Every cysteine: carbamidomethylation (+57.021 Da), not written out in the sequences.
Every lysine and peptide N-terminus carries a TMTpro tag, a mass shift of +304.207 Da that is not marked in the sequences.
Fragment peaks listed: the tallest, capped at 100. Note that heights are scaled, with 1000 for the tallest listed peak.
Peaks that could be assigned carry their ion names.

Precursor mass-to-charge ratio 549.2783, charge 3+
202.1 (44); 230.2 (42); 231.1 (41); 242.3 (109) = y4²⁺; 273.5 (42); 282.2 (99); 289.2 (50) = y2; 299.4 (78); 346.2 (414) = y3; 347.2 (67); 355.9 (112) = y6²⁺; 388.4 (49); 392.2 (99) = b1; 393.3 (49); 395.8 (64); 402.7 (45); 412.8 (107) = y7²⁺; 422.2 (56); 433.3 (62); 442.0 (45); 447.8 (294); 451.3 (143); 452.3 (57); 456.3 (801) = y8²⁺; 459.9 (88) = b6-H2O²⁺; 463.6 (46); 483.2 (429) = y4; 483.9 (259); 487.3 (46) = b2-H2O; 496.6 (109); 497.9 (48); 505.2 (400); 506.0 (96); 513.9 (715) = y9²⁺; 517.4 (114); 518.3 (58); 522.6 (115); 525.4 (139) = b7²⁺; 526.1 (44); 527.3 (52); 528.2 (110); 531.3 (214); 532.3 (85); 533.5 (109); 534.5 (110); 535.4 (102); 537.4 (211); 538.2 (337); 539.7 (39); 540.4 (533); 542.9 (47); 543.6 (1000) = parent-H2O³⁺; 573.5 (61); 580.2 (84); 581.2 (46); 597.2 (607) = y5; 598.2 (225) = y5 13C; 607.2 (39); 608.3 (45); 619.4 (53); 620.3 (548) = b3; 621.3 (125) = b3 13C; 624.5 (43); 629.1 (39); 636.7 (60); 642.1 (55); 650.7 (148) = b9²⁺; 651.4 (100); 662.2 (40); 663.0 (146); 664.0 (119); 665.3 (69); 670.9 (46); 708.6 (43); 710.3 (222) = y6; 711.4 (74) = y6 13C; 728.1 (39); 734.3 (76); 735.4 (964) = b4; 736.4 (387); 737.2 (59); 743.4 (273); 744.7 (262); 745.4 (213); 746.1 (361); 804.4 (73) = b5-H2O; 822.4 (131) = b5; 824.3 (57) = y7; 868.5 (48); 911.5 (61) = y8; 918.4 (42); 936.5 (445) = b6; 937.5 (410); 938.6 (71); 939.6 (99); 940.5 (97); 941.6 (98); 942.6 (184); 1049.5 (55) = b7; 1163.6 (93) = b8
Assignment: SIDDSNLNHGNR - firm, 99%
Modified residues: only the fixed ones
Elemental formula: C60[13C]7H109N21[15N]2O25
Mass error: -0.6 ppm
Explained intensity: 49%
Protein match: Zinc finger protein 318 (ZNF318, Q5VUA4)
Residues: 1805-1816
Organism: Homo sapiens
Peptide ends: one end was not made by the enzyme
Residues whose order the peaks leave open: I2-D3, N11-R12

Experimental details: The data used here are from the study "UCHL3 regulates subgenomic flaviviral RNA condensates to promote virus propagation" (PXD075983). Taxon: Homo sapiens. Sample conditions: strain: HEK293; material: streptavidin pulldown of cell lysate; extract: biotinylated proteins (BASU proximity labelling, streptavidin enrichment); mixed conditions: ZIKV sfRNA-BoxB or control RNA motif, Zika virus or mock infection. Digestion of the proteins employed trypsin. MS2 spectra: CID, acquired on Q Exactive HF. MS2 resolution: low (0.5 m/z tolerance).